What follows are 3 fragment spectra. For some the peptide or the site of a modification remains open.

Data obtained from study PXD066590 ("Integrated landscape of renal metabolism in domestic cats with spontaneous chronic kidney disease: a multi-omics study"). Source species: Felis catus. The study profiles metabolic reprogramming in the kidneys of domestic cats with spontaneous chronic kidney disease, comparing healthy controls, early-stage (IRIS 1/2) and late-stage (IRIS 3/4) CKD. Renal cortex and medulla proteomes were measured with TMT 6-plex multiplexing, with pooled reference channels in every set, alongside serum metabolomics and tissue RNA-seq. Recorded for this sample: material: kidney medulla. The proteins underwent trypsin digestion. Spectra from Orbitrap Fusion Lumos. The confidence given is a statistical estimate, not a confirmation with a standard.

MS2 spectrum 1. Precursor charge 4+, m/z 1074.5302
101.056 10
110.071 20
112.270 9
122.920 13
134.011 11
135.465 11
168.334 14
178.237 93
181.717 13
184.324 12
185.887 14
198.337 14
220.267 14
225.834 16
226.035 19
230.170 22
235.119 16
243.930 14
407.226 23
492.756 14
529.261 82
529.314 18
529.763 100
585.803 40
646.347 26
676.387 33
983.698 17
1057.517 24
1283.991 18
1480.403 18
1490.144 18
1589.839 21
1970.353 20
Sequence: (+229.16)-AVEFHEDLFPDTAGC(+57.02)IPASDPHAWWVGSNQQVQK(+229.16) 0.60
Measured neutral mass: 4294.092 Da
Interpreted peaks:
110.071  H immonium
230.170  tag ion
407.226  b5^2
529.261  b7^2
529.314  b3
529.763  b7^2 13C
585.803  b8^2
676.387  b4
1057.517  b7

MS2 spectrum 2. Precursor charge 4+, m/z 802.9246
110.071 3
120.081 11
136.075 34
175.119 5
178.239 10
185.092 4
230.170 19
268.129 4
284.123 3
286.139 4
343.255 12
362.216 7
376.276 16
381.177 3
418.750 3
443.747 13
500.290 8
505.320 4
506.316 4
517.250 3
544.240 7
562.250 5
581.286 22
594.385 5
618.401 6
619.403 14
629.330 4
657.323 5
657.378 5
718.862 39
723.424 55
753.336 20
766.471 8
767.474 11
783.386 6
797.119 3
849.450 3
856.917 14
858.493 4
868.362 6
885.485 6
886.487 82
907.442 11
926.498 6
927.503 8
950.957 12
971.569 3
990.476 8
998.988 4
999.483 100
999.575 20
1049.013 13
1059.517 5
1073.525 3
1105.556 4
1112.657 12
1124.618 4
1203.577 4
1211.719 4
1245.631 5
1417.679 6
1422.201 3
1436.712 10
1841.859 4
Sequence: (+229.16)-LPPGEYILVPSTFEPNK(+229.16)DGDFC(+57.02)VR 0.99
Chemical formula: C141[13C]8H228N32[15N]2O42S
From protein: Calpain-2 catalytic subunit (CAPN2, A0ABI7WJN4)
Measured neutral mass: 3207.669 Da
Interpreted peaks:
120.081  F immonium
136.075  Y immonium
175.119  y1
185.092  int(PS)
230.170  tag ion
268.129  int(PST-18)
284.123  int(PGE)
286.139  int(PST)
343.255  b1
381.177  int(PPGE)
544.240  int(PPGEY)
562.250  int(PSTFE)
581.286  y4
594.385  b4
657.323  int(PPGEYI)
718.862  y10^2
723.424  b5
753.336  y6
783.386  y11^2
856.917  y12^2
858.493  a6
868.362  y7
886.487  b6
907.442  y13^2
950.957  y14^2
990.476  y15-18^2
999.483  y15^2
999.575  b7
1049.013  y16^2
1105.556  y17^2
1112.657  b8
1211.719  b9
1436.712  y10

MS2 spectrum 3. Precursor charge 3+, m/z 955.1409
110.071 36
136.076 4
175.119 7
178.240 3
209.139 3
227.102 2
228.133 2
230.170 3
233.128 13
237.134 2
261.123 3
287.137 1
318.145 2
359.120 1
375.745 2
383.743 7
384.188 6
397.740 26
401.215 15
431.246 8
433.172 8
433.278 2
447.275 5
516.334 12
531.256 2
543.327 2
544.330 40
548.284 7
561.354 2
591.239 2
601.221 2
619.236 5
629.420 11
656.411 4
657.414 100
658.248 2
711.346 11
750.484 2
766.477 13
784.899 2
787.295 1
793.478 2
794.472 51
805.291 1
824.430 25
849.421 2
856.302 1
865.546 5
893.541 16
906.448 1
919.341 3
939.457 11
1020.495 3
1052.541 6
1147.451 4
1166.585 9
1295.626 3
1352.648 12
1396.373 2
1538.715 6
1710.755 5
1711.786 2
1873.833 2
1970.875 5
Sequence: (+229.16)-SNLLHVPYGDGEGENLDIYFPER 0.99
Chemical formula: C126[13C]4H192N31[15N]O41
From protein: BD-FAE-like domain-containing protein (AFMID, A0ABI7ZWC9)
Measured neutral mass: 2862.401 Da
Interpreted peaks:
110.071  H immonium
136.076  Y immonium
175.119  y1
209.139  int(HV-28)
227.102  int(PE)
228.133  int(NL)
230.170  tag ion
233.128  int(PY-28)
237.134  int(HV)
261.123  int(PY)
287.137  y2-17
318.145  int(PYG)
359.120  int(GDGE)
384.188  y3-17
397.740  b5^2
401.215  y3
431.246  b2
433.172  int(PYGD)
447.275  b6^2
516.334  a3
531.256  y4-17
544.330  b3
548.284  y4
619.236  int(PYGDGE)
629.420  a4
657.414  b4
711.346  y5
766.477  a5
784.899  b13^2
794.472  b5
824.430  y6
849.421  b14^2
865.546  a6
893.541  b6
906.448  b15^2
939.457  y7
1020.495  b17^2
1052.541  y8
1166.585  y9
1295.626  y10
1352.648  y11
1538.715  y13
1710.755  y15
1873.833  y16
1970.875  y17